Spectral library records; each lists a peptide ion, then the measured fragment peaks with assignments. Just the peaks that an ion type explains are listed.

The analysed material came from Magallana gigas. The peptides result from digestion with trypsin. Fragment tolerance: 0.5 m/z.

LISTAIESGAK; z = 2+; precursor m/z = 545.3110
- 199.2 = 0.12 = a2+
- 227.2 = 0.11 = b2+
- 397.4 = 0.04 = b4-H2O+
- 432.3 = 0.05 = y9++
- 468.3 = 0.05 = b5-H2O+
- 486.3 = 0.09 = b5+
- 491.3 = 0.06 = y5+
- 536.0 = 1.00 = parent-H2O++
- 604.4 = 0.22 = y6+
- 605.5 = 0.05 = y6+ 13C
- 675.4 = 0.10 = y7+
- 776.5 = 0.06 = y8+
- 797.4 = 0.04 = b8-H2O+
- 863.5 = 0.99 = y9+
- 864.4 = 0.11 = y9+ 13C
Est. probability: 99%

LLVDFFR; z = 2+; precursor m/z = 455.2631
- 199.2 = 0.23 = a2+
- 227.2 = 0.30 = b2+
- 326.4 = 0.06 = b3+
- 342.3 = 0.04 = y5++
- 441.2 = 0.03 = b4+
- 469.3 = 0.04 = y3+
- 584.3 = 0.20 = y4+
- 585.3 = 0.04 = y4+ 13C
- 683.4 = 1.00 = y5+
- 684.4 = 0.20 = y5+ 13C
- 796.5 = 0.03 = y6+
Est. probability: 99%

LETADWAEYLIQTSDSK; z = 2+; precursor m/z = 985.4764
- 537.3 = 0.35 = y5+
- 647.3 = 0.18 = y6-H2O+
- 665.3 = 0.66 = y6+
- 666.4 = 0.19 = y6+ 13C
- 698.3 = 0.15 = b6-H2O+
- 716.3 = 0.20 = b6+
- 769.3 = 0.19 = b7-H2O+
- 778.4 = 1.00 = y7+
- 779.4 = 0.27 = y7+ 13C
- 787.2 = 0.25 = b7+
- 864.5 = 0.17 = y15++
- 891.4 = 0.62 = y8+
- 892.5 = 0.28 = y8+ 13C
- 898.3 = 0.18 = b8-H2O+
- 916.4 = 0.29 = b8+
- 917.4 = 0.16 = b8+ 13C
- 976.6 = 0.25 = parent-H2O++
- 1054.5 = 0.75 = y9+
- 1055.5 = 0.40 = y9+ 13C
- 1061.4 = 0.14 = b9-H2O+
- 1079.3 = 0.25 = b9+
- 1174.6 = 0.16 = b10-H2O+
- 1183.5 = 0.78 = y10+
- 1184.5 = 0.43 = y10+ 13C
- 1192.4 = 0.43 = b10+
- 1193.4 = 0.25 = b10+ 13C
- 1254.5 = 0.82 = y11+
- 1255.6 = 0.59 = y11+ 13C
- 1287.7 = 0.18 = b11-H2O+
- 1288.6 = 0.14 = b11-H2O+ 13C
- 1305.6 = 0.53 = b11+
- 1306.6 = 0.26 = b11+ 13C
- 1433.6 = 0.23 = b12+
- 1434.6 = 0.16 = b12+ 13C
- 1440.6 = 0.33 = y12+
- 1441.6 = 0.19 = y12+ 13C
- 1534.8 = 0.14 = b13+
- 1555.7 = 0.18 = y13+
Est. probability: 99%

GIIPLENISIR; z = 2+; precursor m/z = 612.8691
- 284.2 = 0.07 = b3+
- 357.1 = 0.14 = y3-H2O+ or y6-H2O++
- 375.3 = 0.03 = y3+
- 471.3 = 1.00 = y8++
- 476.2 = 0.09 = b5-H2O+
- 477.3 = 0.03 = b5-H2O+ 13C
- 488.3 = 0.03 = y4+
- 527.8 = 0.17 = y9++
- 603.4 = 0.60 = parent-H2O++
- 605.3 = 0.08 = b6-H2O+
- 606.3 = 0.02 = b6-H2O+ 13C
- 731.4 = 0.03 = y6+
- 850.5 = 0.02 = b8+
- 941.5 = 0.60 = y8+
- 942.5 = 0.08 = y8+ 13C
Est. probability: 99%

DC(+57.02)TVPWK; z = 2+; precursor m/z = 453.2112
- 147.1 = 0.02 = y1+
- 159.1 = 0.02 = imm W
- 248.2 = 0.04 = a2+
- 259.1 = 0.09 = b2-NH3+
- 276.1 = 0.40 = b2+
- 306.9 = 0.19 = y5-H2O++
- 333.2 = 0.03 = y2+
- 359.1 = 0.16 = b3-H2O+
- 360.3 = 0.03 = b3-H2O+ 13C
- 377.2 = 0.08 = b3+
- 395.9 = 0.08 = y6++
- 430.3 = 0.88 = y3+
- 431.3 = 0.16 = y3+ 13C
- 444.1 = 0.66 = parent-H2O++
- 458.2 = 0.17 = b4-H2O+
- 459.2 = 0.04 = b4-H2O+ 13C
- 476.2 = 0.13 = b4+
- 477.2 = 0.02 = b4+ 13C
- 529.3 = 0.22 = y4+
- 530.3 = 0.05 = y4+ 13C
- 612.3 = 0.02 = y5-H2O+
- 630.3 = 1.00 = y5+
- 631.3 = 0.22 = y5+ 13C
- 759.3 = 0.04 = b6+
Est. probability: 99%

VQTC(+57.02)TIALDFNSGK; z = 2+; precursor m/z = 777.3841
- 552.3 = 0.14 = y5+
- 667.4 = 0.35 = y6+
- 668.4 = 0.07 = y6+ 13C
- 685.4 = 0.10 = b6-H2O+
- 703.4 = 0.09 = b6+
- 756.4 = 0.07 = b7-H2O+
- 768.5 = 1.00 = parent-H2O++
- 851.5 = 0.49 = y8+
- 852.5 = 0.23 = y8+ 13C
- 869.4 = 0.07 = b8-H2O+
- 887.4 = 0.11 = b8+
- 964.5 = 0.11 = y9+
- 965.5 = 0.05 = y9+ 13C
- 1002.6 = 0.06 = b9+
- 1065.6 = 0.14 = y10+
- 1066.6 = 0.07 = y10+ 13C
- 1225.6 = 0.07 = y11+
- 1226.7 = 0.06 = y11+ 13C
- 1326.6 = 0.30 = y12+
- 1327.6 = 0.21 = y12+ 13C
Est. probability: 99%